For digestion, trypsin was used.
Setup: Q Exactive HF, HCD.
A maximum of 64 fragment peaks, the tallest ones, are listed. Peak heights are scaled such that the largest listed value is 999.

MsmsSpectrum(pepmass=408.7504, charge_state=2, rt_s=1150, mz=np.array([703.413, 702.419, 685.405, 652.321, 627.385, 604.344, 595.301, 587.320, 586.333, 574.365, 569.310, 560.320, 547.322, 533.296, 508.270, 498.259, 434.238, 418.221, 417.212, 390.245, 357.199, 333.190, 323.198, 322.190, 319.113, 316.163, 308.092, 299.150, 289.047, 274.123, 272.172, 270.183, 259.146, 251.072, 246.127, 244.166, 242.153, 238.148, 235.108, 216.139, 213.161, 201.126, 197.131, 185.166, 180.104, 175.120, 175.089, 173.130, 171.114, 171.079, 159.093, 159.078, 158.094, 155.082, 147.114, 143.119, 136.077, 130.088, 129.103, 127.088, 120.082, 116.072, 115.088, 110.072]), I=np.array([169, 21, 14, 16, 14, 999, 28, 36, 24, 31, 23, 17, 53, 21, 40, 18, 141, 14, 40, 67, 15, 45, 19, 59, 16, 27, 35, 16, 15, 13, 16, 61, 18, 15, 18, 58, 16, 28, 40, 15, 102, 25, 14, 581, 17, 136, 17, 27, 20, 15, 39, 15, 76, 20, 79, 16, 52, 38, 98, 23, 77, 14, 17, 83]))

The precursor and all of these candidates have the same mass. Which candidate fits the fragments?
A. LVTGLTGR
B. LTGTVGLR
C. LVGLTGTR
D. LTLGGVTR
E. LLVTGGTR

C, peptide LVGLTGTR. In terms of matched b and y ions, the counts are 5 for A, 2 for B, 8 for C, 2 for D and 3 for E.

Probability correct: 0.99
Peak identities: 604.344 = y6, 185.166 = a2, 703.413 = y7, 434.238 = y4, 175.120 = y1, 213.161 = b2, 158.094 = y1-NH3, 270.183 = b3, 547.322 = y5, 333.190 = y3, 417.212 = y4-NH3, 587.320 = y6-NH3, 316.163 = y3-NH3, 586.333 = y6-H2O, 171.114 = internal GL, 143.119 = internal GL-CO, 159.078 = internal TG, 685.405 = y7-H2O